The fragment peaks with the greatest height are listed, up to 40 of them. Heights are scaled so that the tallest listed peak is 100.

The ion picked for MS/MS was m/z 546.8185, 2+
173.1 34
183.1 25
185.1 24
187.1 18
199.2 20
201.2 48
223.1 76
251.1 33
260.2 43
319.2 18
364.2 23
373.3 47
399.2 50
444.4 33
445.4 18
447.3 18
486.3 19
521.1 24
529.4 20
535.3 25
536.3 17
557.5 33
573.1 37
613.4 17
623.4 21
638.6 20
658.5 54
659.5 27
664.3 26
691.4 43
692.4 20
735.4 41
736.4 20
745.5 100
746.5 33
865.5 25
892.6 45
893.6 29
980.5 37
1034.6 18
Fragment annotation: 260.2 = y2 | 373.3 = y3 | 444.4 = y4 | 557.5 = y5 | 658.5 = y6 | 745.5 = y7 | 892.6 = y8 | 201.2 = b2 | 536.3 = b5 | 364.2 = y7-H2O²⁺ | 183.1 = b2-H2O | 173.1 = a2 | 659.5 = y6+i | 746.5 = y7+i | 893.6 = y8+i
Assignment: EAFSTIAILK
Conf.: 99%
Calculated monoisotopic mass: 1091.6227 Da
Precursor mass error: -0.2 ppm
Explained intensity: 46%
Backbone bonds with an ion: 7 of 9
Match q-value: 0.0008

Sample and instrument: Experimental condition: organism: enrichment culture (Acetobacterium wieringae and Comamonas sp.); material: cells; medium: H2/bicarbonate minimal medium; treatment: isoprene; time: 10 days. enzyme=trypsin. Spectra were recorded on Orbitrap Fusion Lumos using HCD fragmentation. Fragment tolerance: 0.5 m/z.